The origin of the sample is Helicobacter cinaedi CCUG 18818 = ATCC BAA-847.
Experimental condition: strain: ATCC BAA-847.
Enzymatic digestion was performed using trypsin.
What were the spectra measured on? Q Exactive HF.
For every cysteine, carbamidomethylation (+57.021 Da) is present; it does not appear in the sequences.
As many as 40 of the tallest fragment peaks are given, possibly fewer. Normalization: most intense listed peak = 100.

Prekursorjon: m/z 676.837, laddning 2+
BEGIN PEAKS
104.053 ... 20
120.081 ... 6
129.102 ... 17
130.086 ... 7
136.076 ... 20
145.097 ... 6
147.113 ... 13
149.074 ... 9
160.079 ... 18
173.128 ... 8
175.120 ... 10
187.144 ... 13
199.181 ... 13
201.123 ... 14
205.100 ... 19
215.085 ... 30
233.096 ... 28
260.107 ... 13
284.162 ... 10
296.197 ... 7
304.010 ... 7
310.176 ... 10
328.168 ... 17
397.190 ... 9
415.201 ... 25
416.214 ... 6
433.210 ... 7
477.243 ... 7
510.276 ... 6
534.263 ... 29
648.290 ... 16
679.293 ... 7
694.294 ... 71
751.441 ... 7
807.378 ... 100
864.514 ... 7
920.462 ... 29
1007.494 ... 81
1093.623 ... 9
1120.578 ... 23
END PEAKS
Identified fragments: y1 +R 175.120 | y5 477.243 | y6 +G 534.263 | y7 +C 694.294 | y8 +L 807.378 | y9 +I 920.462 | y10 +S 1007.494 | y11 +I 1120.578 | b2 +MT 233.096 | b4 +IS 433.210 | b2-H2O 215.085 | b3-H2O 328.168 | b4-H2O 415.201 | a2 205.100 | IS-CO internal 173.128 | IS internal 201.123 | imm. M 104.053
Proposed peptide: MTISILCGGSGTR 99%
PTMs: only the fixed ones
Explained intensity: 68%
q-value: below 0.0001